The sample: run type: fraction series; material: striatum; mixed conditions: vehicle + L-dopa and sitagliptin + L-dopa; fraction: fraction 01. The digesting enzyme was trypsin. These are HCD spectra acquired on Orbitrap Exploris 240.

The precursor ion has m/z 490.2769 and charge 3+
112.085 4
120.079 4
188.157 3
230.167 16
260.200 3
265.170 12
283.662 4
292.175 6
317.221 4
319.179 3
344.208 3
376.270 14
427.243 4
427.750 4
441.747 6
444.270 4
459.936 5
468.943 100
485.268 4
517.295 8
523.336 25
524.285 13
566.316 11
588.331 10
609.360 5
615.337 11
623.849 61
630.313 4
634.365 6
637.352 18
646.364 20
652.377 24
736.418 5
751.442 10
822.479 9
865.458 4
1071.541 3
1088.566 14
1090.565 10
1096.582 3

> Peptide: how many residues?
It has 9 residues.

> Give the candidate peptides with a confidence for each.
(+229.16)-GGM(+15.99)RAVEFK(+229.16) - 99%

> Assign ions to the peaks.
[(468.943, "prec-CH4SO 3+"), (523.336, "y2"), (652.377, "y3"), (230.167, "tag ion"), (376.270, "y1"), (751.442, "y4"), (822.479, "y5"), (634.365, "y3-H2O"), (120.079, "F immonium"), (630.313, "b4-NH3"), (427.243, "b3-CH4SO"), (112.085, "R-NH3 immonium"), (344.208, "b2")]